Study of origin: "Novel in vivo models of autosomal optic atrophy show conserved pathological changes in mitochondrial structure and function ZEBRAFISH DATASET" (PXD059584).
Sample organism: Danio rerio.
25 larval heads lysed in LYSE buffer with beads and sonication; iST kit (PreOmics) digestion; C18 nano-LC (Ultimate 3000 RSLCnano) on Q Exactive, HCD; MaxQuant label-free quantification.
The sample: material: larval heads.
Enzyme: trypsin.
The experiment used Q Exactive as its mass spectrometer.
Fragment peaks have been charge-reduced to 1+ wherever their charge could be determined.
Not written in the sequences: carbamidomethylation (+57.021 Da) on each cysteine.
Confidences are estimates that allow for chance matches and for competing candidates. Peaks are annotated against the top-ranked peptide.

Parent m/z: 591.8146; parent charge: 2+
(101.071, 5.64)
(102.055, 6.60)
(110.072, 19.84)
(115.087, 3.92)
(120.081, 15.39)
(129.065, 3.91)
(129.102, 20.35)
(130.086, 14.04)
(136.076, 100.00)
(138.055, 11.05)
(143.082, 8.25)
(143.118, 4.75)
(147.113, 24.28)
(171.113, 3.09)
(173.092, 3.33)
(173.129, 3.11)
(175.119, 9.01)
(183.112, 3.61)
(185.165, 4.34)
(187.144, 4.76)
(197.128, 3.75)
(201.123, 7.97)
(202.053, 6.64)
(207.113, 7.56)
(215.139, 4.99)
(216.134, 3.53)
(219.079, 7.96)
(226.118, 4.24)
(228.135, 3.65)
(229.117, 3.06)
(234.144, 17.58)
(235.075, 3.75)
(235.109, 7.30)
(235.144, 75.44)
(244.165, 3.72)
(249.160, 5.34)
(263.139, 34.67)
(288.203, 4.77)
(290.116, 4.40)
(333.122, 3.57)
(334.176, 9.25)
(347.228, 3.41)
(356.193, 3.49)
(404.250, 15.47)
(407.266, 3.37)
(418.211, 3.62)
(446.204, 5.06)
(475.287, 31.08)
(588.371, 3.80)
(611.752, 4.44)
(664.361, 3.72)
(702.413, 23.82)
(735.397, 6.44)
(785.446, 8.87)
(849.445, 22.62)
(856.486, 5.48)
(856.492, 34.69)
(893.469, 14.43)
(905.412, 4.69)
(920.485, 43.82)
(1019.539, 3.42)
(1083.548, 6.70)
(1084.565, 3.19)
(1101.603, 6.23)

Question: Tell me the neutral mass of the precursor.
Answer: By the relation M = (m/z − 1.00728) × 2, M is 1181.615 Da.

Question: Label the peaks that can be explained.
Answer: 101.071 (AG-CO internal), 129.065 (AG internal), 129.102 (y1-H2O), 130.086 (y1-NH3), 136.076 (immonium Y), 143.118 (GL-CO internal), 147.113 (y1), 171.113 (GL internal), 173.129 (LS-CO internal), 183.112 (LS-H2O internal), 201.123 (LS internal), 207.113 (YA-CO internal), 216.134 (y2-H2O), 219.079 (AM(ox) internal), 228.135 (NI internal), 234.144 (y2), 235.109 (YA internal), 235.144 (a2), 263.139 (b2), 333.122 (AM(ox)N internal), 334.176 (b3), 347.228 (y3), 356.193 (NIAG internal), 404.250 (y4), 446.204 (AM(ox)NI internal), 475.287 (y5), 588.371 (y6), 702.413 (y7), 785.446 (y8-CH4SO), 849.445 (y8), 856.486 (y9-CH4SO), 920.485 (y9), 1083.548 (y10)

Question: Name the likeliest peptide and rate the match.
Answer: VYAM(ox)NIAGLSK (confidence 0.99)

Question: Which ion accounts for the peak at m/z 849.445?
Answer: Ion y8 is the peak at m/z 849.445: the last 8 residues (MNIAGLSK), charge 1+.

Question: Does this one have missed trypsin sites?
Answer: None present.